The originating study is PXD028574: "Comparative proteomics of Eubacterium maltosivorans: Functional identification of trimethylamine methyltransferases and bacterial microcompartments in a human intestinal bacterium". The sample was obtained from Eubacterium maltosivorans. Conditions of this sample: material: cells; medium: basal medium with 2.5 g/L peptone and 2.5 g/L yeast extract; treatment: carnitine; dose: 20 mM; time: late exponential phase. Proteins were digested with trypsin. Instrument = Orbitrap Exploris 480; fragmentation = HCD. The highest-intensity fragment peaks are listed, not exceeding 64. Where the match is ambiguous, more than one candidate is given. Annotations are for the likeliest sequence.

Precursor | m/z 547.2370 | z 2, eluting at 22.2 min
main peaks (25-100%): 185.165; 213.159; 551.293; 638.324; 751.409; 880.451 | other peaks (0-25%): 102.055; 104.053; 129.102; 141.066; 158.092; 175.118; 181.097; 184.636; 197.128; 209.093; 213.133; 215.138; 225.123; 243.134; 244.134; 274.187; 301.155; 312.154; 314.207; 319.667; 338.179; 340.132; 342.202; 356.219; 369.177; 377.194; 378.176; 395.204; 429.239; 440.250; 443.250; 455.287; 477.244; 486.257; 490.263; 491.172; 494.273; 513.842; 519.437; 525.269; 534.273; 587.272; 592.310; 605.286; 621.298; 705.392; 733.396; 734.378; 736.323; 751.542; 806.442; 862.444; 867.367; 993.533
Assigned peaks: nothing assigned
Leading candidate: not identified
Part of the spectrum fits: VLEISGVGYR, charge 2, m/z 546.81; its peaks: 175.118 = y1; 213.159 = b2; 342.202 = b3; 395.204 = y3; 455.287 = b4; 494.273 = y4; 551.293 = y5; 638.324 = y6; 751.409 = y7; 880.451 = y8; 993.533 = y9